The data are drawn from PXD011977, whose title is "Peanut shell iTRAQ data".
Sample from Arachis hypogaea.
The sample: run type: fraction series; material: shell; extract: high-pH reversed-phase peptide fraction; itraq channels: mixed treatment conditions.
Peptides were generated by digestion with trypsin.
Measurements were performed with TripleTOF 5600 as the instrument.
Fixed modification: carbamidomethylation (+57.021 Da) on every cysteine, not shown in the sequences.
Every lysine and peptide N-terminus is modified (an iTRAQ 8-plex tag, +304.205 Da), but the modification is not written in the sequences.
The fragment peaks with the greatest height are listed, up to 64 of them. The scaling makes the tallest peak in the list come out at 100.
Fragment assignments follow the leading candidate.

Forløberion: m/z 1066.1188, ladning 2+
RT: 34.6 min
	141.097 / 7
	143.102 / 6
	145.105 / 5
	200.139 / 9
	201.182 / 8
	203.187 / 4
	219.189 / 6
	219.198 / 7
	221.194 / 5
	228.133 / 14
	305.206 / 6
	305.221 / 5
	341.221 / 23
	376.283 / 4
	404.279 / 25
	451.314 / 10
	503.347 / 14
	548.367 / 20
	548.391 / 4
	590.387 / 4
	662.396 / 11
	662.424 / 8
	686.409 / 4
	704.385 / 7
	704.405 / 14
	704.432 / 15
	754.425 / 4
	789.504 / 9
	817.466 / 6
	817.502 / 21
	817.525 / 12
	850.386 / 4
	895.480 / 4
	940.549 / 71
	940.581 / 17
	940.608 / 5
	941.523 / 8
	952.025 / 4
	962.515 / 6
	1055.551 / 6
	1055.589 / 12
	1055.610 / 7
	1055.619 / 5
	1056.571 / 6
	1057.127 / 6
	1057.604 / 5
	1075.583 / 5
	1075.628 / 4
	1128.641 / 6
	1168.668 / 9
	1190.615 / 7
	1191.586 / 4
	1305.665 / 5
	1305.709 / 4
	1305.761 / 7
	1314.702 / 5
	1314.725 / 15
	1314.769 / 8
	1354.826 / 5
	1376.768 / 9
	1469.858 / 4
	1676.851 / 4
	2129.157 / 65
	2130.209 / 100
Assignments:
mz,ion
451.314,y1 +K
548.367,y2 +P
662.424,y3 +N
1314.769,y9
404.279,b1 +V
503.347,b2 +V
590.387,b3 +S
704.432,b4 +N
817.502,b5 +I
1128.641,b8 +PVD
1354.826,b10 +IL
1469.858,b11 +D
686.409,b4-H2O
376.283,a1
1057.127,precursor-H2O^2+
1057.604,precursor-NH3^2+
Call: VVSNIPVDILDNPK (almost certain)
Mass error: -13.1 ppm | Cleavages seen: 10 of 13 | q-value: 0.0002 | Neutral mass: 2130.223 Da